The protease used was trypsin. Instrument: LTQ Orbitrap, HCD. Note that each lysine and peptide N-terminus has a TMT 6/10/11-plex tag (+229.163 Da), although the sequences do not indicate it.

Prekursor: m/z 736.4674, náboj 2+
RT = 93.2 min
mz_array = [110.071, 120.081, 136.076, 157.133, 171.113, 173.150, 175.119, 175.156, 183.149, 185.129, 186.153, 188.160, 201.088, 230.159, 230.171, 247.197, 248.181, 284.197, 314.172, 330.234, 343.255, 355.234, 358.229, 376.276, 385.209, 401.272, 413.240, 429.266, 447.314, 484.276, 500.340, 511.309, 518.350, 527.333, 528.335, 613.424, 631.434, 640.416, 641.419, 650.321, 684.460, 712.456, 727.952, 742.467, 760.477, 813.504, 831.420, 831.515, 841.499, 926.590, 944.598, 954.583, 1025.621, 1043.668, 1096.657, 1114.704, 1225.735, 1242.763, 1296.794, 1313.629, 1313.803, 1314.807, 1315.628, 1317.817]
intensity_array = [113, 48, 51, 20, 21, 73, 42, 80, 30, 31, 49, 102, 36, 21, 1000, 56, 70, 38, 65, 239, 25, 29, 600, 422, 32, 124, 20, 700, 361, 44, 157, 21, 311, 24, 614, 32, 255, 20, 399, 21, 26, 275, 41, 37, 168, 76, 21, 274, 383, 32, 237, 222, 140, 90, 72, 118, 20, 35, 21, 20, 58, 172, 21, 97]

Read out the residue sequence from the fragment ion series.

The precursor is at m/z 736.4674, its charge is 2+, and its neutral mass is 1470.920 Da.

The y series is read from the C-terminus and starts from water plus a proton (19.018):
y1 376.276: +357.258 = K(+229.16)
y2 447.314: +71.038 = A
y3 518.350: +71.036 = A
y4 631.434: +113.084 = L/I
y5 760.477: +129.043 = E
y6 831.515: +71.038 = A
y7 944.598: +113.083 = L/I
y8 1043.668: +99.070 = V
y9 1114.704: +71.036 = A
Step from the final y ion to the whole peptide (MH+): 357.22 = Q with the terminal +229.16

b ions read from the N-terminal end; the starting point is a proton (1.007):
b1 358.229: +357.222 = Q with the terminal +229.16
b2 429.266: +71.037 = A
b3 528.335: +99.069 = V
b4 641.419: +113.084 = L/I
b5 712.456: +71.037 = A
b6 841.499: +129.043 = E
b7 954.583: +113.084 = L/I
b8 1025.621: +71.038 = A
b9 1096.657: +71.036 = A
MH+ less water exceeds the last b ion by 357.26, corresponding to K(+229.16)

The sequence assigned to this spectrum is QAVLAELAAK, and its computed mass is 1470.918 Da. The steps do not tell L from I, so the letters chosen there are not shown by the ladders.

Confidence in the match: very strong, 99%
Assignments:
internal LA-CO	157.133
internal AV	171.113
internal LA	185.129
internal AE	201.088
whole tag	230.171
internal AVL	284.197
internal LAE	314.172
a_1	330.234
internal AVLA	355.234
b_1	358.229
y_1	376.276
internal AELA	385.209
a_2	401.272
internal VLAE	413.240
b_2	429.266
y_2	447.314
a_3	500.340
b_3-NH3	511.309
y_3	518.350
b_3	528.335
y_4-H2O	613.424
y_4	631.434
b_4	641.419
a_5	684.460
b_5	712.456
precursor-NH3^2	727.952
y_5-H2O	742.467
y_5	760.477
y_6-H2O	813.504
y_6	831.515
b_6	841.499
y_7-H2O	926.590
y_7	944.598
b_7	954.583
b_8	1025.621
y_8	1043.668
b_9	1096.657
y_9	1114.704